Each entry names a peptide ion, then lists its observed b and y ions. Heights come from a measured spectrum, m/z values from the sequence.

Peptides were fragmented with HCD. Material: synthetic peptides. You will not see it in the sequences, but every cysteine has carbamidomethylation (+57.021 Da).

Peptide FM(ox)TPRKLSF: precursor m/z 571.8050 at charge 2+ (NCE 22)
166.086 ... 569 y(1); 253.118 ... 320 y(2); 295.111 ... 470 b(2); 389.207 ... 50 b(6) 2+; 396.159 ... 230 b(3); 424.753 ... 190 y(7) 2+; 445.749 ... 679 b(7) 2+; 489.266 ... 759 b(8) 2+; 498.271 ... 859 y(8) 2+; 747.451 ... 599 y(6);
777.408 ... 110 b(6); 848.499 ... 999 y(7); 890.492 ... 300 b(7)

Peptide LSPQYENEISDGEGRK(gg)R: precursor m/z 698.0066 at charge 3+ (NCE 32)
175.119 ... 20 y(1); 201.123 ... 50 b(2); 315.693 ... 20 y(4) 2+; 408.725 ... 190 y(6) 2+; 417.257 ... 30 y(2); 466.239 ... 10 y(7) 2+; 509.755 ... 50 y(8) 2+; 566.297 ... 90 y(9) 2+; 630.379 ... 30 y(4); 630.818 ... 60 y(10) 2+;
687.840 ... 160 y(11) 2+; 752.361 ... 280 y(12) 2+; 816.443 ... 100 y(6); 833.893 ... 999 y(13) 2+; 897.922 ... 350 y(14) 2+; 946.448 ... 360 y(15) 2+; 989.964 ... 40 y(16) 2+

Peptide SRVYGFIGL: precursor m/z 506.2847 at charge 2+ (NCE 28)
132.102 ... 310 y(1); 189.123 ... 869 y(2); 244.140 ... 20 b(2); 302.207 ... 100 y(3); 343.209 ... 20 b(3); 355.685 ... 40 b(6) 2+; 440.737 ... 10 b(8) 2+; 506.272 ... 70 b(4); 563.294 ... 80 b(5); 710.362 ... 999 b(6);
823.446 ... 959 b(7); 880.468 ... 420 b(8)

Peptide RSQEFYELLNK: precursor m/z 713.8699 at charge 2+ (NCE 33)
147.113 ... 240 y(1); 261.156 ... 629 y(2); 324.659 ... 20 b(5) 2+; 372.199 ... 10 b(3); 374.240 ... 170 y(3); 406.190 ... 70 b(6) 2+; 470.712 ... 100 b(7) 2+; 487.324 ... 100 y(4); 501.242 ... 110 b(4); 527.254 ... 40 b(8) 2+;
616.366 ... 30 y(5); 648.310 ... 230 b(5); 779.430 ... 30 y(6); 811.373 ... 210 b(6); 926.498 ... 10 y(7); 940.416 ... 999 b(7); 1053.500 ... 709 b(8); 1166.584 ... 500 b(9); 1270.631 ... 10 y(10); 1280.627 ... 190 b(10)

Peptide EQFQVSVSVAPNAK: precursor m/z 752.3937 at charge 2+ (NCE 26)
147.113 ... 80 y(1); 258.108 ... 330 b(2); 405.177 ... 90 b(3); 429.246 ... 629 y(4); 500.283 ... 390 y(5); 533.235 ... 90 b(4); 599.351 ... 110 y(6); 623.843 ... 50 y(12) 2+; 632.304 ... 150 b(5); 686.383 ... 529 y(7);
719.336 ... 30 b(6); 785.452 ... 220 y(8); 818.404 ... 30 b(7); 872.484 ... 999 y(9); 971.552 ... 440 y(10); 1075.542 ... 20 b(10); 1099.611 ... 190 y(11); 1246.679 ... 200 y(12)

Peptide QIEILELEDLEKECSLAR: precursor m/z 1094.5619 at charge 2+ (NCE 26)
371.193 ... 999 b(3); 484.277 ... 999 b(4); 726.403 ... 999 b(6); 735.345 ... 500 y(6); 863.440 ... 999 y(7); 992.483 ... 500 y(8); 1105.567 ... 999 y(9); 1220.594 ... 500 y(10); 1349.637 ... 999 y(11); 1462.721 ... 500 y(12)

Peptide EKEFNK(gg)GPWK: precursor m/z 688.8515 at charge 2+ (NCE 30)
147.113 ... 350 y(1); 258.145 ... 100 b(2); 333.192 ... 130 y(2); 387.187 ... 300 b(3); 430.245 ... 200 y(3); 487.266 ... 450 y(4); 624.330 ... 240 y(9) 2+; 729.404 ... 260 y(5); 843.447 ... 340 y(6); 990.516 ... 649 y(7);
1119.558 ... 999 y(8)